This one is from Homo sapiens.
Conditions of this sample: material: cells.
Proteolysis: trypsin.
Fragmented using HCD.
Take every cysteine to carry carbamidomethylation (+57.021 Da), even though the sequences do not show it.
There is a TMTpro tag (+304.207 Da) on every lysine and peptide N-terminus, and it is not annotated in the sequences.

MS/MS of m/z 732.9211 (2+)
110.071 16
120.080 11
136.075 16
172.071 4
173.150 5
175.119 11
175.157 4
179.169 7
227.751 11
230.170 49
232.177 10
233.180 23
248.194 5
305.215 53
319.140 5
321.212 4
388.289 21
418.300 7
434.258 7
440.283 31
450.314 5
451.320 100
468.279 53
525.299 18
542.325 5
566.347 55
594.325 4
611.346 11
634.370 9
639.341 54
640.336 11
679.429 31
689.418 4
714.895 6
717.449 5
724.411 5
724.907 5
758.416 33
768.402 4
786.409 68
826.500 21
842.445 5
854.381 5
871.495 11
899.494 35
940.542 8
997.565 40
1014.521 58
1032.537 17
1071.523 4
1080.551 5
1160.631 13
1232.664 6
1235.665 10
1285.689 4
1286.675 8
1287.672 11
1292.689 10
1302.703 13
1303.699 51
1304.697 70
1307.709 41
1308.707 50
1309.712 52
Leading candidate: YGNFIDK (confidence 99%)
Mods: only the fixed ones
Elemental formula: C56[13C]14H107N11[15N]4O18
Calculated monoisotopic mass: 1463.8270 Da
Precursor error: +0.5 ppm
Share of listed intensity explained: 55%
Backbone bonds with an ion: 6 of 6
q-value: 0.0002
Taxon: Homo sapiens
Observed mass: 1463.828 Da
Order taken from the database: none
Ions assigned: immonium F = 120.080; immonium Y = 136.075; int. GN = 172.071; cleaved tag = 305.215; int. GNF = 319.140; a1 = 440.283; y1 = 451.320; b1 = 468.279; b2 = 525.299; y2 = 566.347; a3 = 611.346; b3 = 639.341; y3 = 679.429; prec-NH3++ = 724.411; prec-NH3++ isotope = 724.907; a4 = 758.416; b4-H2O = 768.402; b4 = 786.409; y4 = 826.500; a5 = 871.495; b5 = 899.494; y5 = 940.542; y6 = 997.565; b6 = 1014.521